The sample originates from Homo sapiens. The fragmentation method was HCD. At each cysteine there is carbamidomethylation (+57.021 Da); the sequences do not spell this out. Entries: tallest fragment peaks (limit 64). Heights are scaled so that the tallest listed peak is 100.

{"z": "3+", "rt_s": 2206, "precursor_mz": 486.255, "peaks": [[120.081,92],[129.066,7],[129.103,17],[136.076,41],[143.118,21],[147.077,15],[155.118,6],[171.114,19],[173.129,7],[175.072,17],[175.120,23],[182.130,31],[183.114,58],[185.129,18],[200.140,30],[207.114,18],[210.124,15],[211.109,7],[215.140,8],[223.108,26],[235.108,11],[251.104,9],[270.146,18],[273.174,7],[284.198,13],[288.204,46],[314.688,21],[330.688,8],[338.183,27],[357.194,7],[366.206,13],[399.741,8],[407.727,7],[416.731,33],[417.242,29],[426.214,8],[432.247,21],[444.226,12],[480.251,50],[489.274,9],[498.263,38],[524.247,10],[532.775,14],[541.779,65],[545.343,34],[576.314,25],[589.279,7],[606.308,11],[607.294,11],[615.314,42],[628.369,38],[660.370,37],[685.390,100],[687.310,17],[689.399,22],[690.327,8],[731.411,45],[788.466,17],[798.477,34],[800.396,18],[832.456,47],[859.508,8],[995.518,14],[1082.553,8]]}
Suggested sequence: QVFSYTAN[Deamidated]KEIR
Probability correct: 99%
Explained intensity: 55%
Precursor neutral mass: 1455.743 Da
Residues the ladder does not order: Q1-V2, K9-E10
Assignments:
| m/z | ion |
|---|---|
| 175.12 | y1 |
| 288.20 | y2 |
| 545.34 | y4 |
| 273.17 | y4^2+ |
| 660.37 | y5 |
| 330.69 | y5^2+ |
| 731.41 | y6 |
| 366.21 | y6^2+ |
| 832.46 | y7 |
| 416.73 | y7^2+ |
| 995.52 | y8 |
| 498.26 | y8^2+ |
| 1082.55 | y9 |
| 541.78 | y9^2+ |
| 615.31 | y10^2+ |
| 407.73 | y7-H2O^2+ |
| 532.78 | y9-H2O^2+ |
| 606.31 | y10-H2O^2+ |
| 210.12 | b2-H2O |
| 211.11 | b2-NH3 |
| 357.19 | b3-H2O |
| 444.23 | b4-H2O |
| 607.29 | b5-H2O |
| 200.14 | a2 |
| 480.25 | p-H2O^3+ |
| 207.11 | internal FS-CO |
| 223.11 | internal SY-CO |
| 235.11 | internal FS |
| 251.10 | internal SY |
| 120.08 | F immonium |
| 136.08 | Y immonium |